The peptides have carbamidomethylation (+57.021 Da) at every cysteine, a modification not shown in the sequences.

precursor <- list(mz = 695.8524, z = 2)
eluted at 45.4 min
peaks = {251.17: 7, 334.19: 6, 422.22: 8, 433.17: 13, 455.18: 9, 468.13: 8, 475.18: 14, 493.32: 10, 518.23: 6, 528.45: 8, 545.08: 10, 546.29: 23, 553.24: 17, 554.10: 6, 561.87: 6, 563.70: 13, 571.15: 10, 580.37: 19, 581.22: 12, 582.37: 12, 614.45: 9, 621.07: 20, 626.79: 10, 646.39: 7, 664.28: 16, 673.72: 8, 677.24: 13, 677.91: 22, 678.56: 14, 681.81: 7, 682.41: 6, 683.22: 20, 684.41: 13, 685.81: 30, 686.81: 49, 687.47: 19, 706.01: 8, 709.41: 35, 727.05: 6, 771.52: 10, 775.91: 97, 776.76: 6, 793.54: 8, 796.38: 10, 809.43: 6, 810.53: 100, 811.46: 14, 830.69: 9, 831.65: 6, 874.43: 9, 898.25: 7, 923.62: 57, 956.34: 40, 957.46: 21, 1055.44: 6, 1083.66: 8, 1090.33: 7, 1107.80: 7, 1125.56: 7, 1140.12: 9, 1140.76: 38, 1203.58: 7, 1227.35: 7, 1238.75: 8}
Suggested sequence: YSGCLTESNLIK[Label:13C(6)]
Reliability: 99%
Chemical formula: C53[13C]6H97N15O21S | Theoretical neutral mass: 1389.6905 Da | Precursor mass error: -0.2 ppm | Matched intensity: 40% | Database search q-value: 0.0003 | From protein: Protein-glutamine gamma-glutamyltransferase 2 (Tgm2, P21981) | Organism: Mus musculus | Measured neutral mass: 1389.690 Da
Assignments: 810.53 = y7, 923.62 = y8, 686.81 = parent-H2O^2+, 1140.76 = y10, 709.41 = y6, 580.37 = y5, 553.24 = a5, 664.28 = b6-H2O, 493.32 = y4, 571.15 = y10^2+, 614.45 = y11^2+, 468.13 = b4, 1083.66 = y9, 1238.75 = b11, 898.25 = b8, 1125.56 = b10, 251.17 = b2, 561.87 = y10-H2O^2+, 682.41 = b6

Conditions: The sample material stems from Mus musculus. The sample: strain: TtT/GF; material: cultured cells; silac mix: vehicle (light) and TGFβ (heavy); fraction: fraction 10. Protein cleavage by trypsin. Tandem mass spectra were obtained on LTQ Orbitrap. Low-resolution MS/MS; allow 0.5 m/z on fragment masses.